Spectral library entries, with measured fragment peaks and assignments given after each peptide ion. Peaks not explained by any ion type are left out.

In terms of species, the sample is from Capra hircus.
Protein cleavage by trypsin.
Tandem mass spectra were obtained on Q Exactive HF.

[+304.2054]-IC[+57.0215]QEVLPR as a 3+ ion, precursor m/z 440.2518
mz=101.071 int=255 (immonium Q) | mz=102.055 int=171 (immonium E) | mz=112.087 int=84 (immonium R-NH3) | mz=133.043 int=1000 (immonium C(cam)) | mz=158.093 int=88 (y1-NH3) | mz=175.119 int=451 (y1) | mz=201.123 int=66 (int EV-CO) | mz=229.118 int=67 (int EV) | mz=240.099 int=60 (int QE-H2O) | mz=255.145 int=695 (y2-NH3)
mz=258.108 int=130 (int QE) | mz=272.172 int=583 (y2) | mz=289.097 int=126 (int C[+57.0215]Q) | mz=339.169 int=44 (int QEV-H2O) | mz=357.177 int=64 (int QEV) | mz=362.214 int=41 (y6-H2O++) | mz=368.230 int=89 (y3-NH3) | mz=385.256 int=372 (y3) | mz=390.297 int=173 (a1) | mz=418.142 int=94 (int C[+57.0215]QE)
mz=418.293 int=927 (b1) | mz=484.324 int=619 (y4) | mz=550.325 int=65 (a2) | mz=578.326 int=89 (b2) | mz=595.352 int=137 (y5-H2O) | mz=613.367 int=376 (y5) | mz=706.385 int=96 (b3) | mz=724.399 int=257 (y6-NH3) | mz=741.427 int=184 (y6) | mz=835.430 int=42 (b4)
mz=901.458 int=74 (y7)
ID confidence: 0.99

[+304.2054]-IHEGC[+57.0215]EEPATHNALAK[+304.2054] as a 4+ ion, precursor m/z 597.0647
mz=102.055 int=47 (immonium E) | mz=110.071 int=1000 (immonium H) | mz=133.043 int=31 (immonium C(cam)) | mz=141.102 int=39 (int PA-CO) | mz=169.097 int=39 (int PA) | mz=186.087 int=23 (int NA) | mz=211.119 int=15 (int TH-CO) | mz=218.059 int=20 (int GC[+57.0215]) | mz=239.113 int=28 (int TH) | mz=252.108 int=35 (int HN)
mz=252.135 int=43 (int PAT-H2O) | mz=267.109 int=26 (int HE) | mz=270.145 int=30 (int PAT) | mz=278.180 int=113 (b2++) | mz=290.081 int=16 (int C[+57.0215]E) | mz=329.092 int=25 (int EGC[+57.0215]-H2O) | mz=342.701 int=66 (b3++) | mz=347.102 int=19 (int EGC[+57.0215]) | mz=371.212 int=53 (b4++) | mz=390.298 int=44 (a1)
mz=418.293 int=318 (b1) | mz=451.227 int=52 (b5++) | mz=451.314 int=105 (y1) | mz=515.748 int=93 (b6++) | mz=521.247 int=19 (int PATHN) | mz=522.351 int=136 (y2) | mz=527.358 int=27 (a2) | mz=555.352 int=78 (b2) | mz=560.596 int=30 (b12+++) | mz=571.264 int=31 (b7-H2O++)
mz=580.270 int=194 (b7++) | mz=592.284 int=20 (int PATHNA) | mz=619.790 int=16 (b8-H2O++) | mz=628.796 int=90 (b8++) | mz=635.436 int=62 (y3) | mz=664.315 int=51 (b9++) | mz=684.396 int=33 (b3) | mz=705.834 int=35 (b10-H2O++) | mz=706.475 int=44 (y4) | mz=741.415 int=22 (b4)
mz=820.516 int=42 (y5) | mz=1030.487 int=24 (b6) | mz=1159.532 int=75 (b7)
ID confidence: 0.99

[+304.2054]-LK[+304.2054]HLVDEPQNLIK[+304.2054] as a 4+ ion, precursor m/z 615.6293
mz=110.071 int=331 (immonium H) | mz=198.123 int=50 (int PQ-CO) | mz=226.119 int=176 (int PQ) | mz=243.109 int=51 (int QN) | mz=251.150 int=55 (int HL) | mz=305.208 int=189 (whole tag) | mz=329.888 int=322 (b3+++) | mz=340.162 int=217 (int PQN) | mz=342.129 int=63 (int DEP) | mz=367.583 int=183 (b4+++)
mz=400.606 int=64 (b5+++) | mz=418.293 int=222 (b1) | mz=425.798 int=569 (b2++) | mz=438.948 int=448 (b6+++) | mz=451.314 int=1000 (y1) | mz=465.244 int=58 (int HLVD) | mz=481.962 int=202 (b7+++) | mz=494.328 int=851 (b3++) | mz=514.314 int=186 (b8+++) | mz=550.870 int=443 (b4++)
mz=564.398 int=557 (y2) | mz=600.404 int=272 (b5++) | mz=657.918 int=679 (b6++) | mz=677.482 int=76 (y3) | mz=722.439 int=430 (b7++) | mz=770.966 int=50 (b8++) | mz=791.526 int=75 (y4) | mz=834.995 int=99 (b9++) | mz=850.583 int=87 (b2) | mz=892.011 int=66 (b10++)
ID confidence: 0.99

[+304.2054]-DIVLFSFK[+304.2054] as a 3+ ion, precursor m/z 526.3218
mz=305.210 int=127 (whole tag) | mz=420.236 int=1000 (b1) | mz=451.315 int=579 (y1) | mz=505.327 int=121 (a2) | mz=533.321 int=906 (b2) | mz=598.387 int=157 (y2) | mz=604.399 int=110 (a3) | mz=632.388 int=776 (b3) | mz=685.418 int=164 (y3) | mz=745.474 int=227 (b4)
ID confidence: 0.99

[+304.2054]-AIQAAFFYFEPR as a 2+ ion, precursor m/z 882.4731
mz=101.071 int=37 (immonium Q) | mz=112.087 int=66 (immonium R-NH3) | mz=136.076 int=107 (immonium Y) | mz=158.093 int=61 (y1-NH3) | mz=175.119 int=212 (y1) | mz=242.150 int=37 (int IQ) | mz=254.162 int=48 (y2-H2O) | mz=255.146 int=314 (y2-NH3) | mz=271.142 int=58 (int QAA) | mz=272.172 int=1000 (y2)
mz=283.145 int=76 (int FY-CO) | mz=290.151 int=43 (int AAF) | mz=295.144 int=49 (int FF) | mz=311.140 int=65 (int FY) | mz=313.187 int=71 (int IQA) | mz=348.252 int=101 (a1) | mz=366.179 int=99 (int AFF) | mz=376.246 int=882 (b1) | mz=384.225 int=52 (int IQAA) | mz=437.218 int=43 (int AAFF)
mz=458.207 int=71 (int FFY) | mz=461.334 int=91 (a2) | mz=489.330 int=210 (b2) | mz=617.390 int=197 (b3) | mz=688.432 int=125 (b4) | mz=711.343 int=62 (y5) | mz=759.461 int=188 (b5) | mz=858.413 int=72 (y6) | mz=878.538 int=35 (a6) | mz=906.526 int=122 (b6)
mz=1005.483 int=83 (y7) | mz=1053.599 int=56 (b7) | mz=1076.517 int=147 (y8) | mz=1147.559 int=177 (y9) | mz=1258.594 int=45 (y10-NH3) | mz=1275.620 int=236 (y10) | mz=1388.703 int=202 (y11)
ID confidence: 0.99